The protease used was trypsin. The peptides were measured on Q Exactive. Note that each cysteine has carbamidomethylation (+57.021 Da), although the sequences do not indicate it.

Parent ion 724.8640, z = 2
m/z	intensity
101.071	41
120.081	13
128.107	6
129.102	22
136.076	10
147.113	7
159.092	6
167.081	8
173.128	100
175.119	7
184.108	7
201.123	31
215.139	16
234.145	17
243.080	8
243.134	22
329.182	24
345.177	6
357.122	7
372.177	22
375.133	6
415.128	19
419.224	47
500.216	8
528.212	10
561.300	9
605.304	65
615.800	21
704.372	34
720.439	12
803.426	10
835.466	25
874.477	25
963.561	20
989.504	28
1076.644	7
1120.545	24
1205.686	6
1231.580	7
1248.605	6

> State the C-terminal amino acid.
K, that is, lysine.

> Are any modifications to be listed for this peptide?
None.

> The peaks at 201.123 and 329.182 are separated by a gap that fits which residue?
The gap comes to 128.059. The residue that fits is glutamine (Q), residue mass 128.059.

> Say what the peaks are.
{"147.113": "y(1)+", "234.145": "y(2)+", "419.224": "y(4)+", "605.304": "y(5)+", "704.372": "y(6)+", "874.477": "y(8)+", "989.504": "y(9)+", "1120.545": "y(10)+", "1248.605": "y(11)+", "201.123": "b(2)+", "329.182": "b(3)+", "129.102": "y(1)-H2O+", "345.177": "y(3)-NH3+", "1231.580": "y(11)-NH3+", "615.800": "y(11)-H2O++", "173.128": "a(2)+", "375.133": "internal QMD", "101.071": "imm(Q)", "159.092": "imm(W)"}

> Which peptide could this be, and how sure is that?
SIQMDGLVWGQSK
Conf.: 99%
Lower-ranked matches: none close

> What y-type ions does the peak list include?
y1, y2, y4, y5, y6, y8, y9, y10 and y11.

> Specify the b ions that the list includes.
b2 and b3.

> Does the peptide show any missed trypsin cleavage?
No.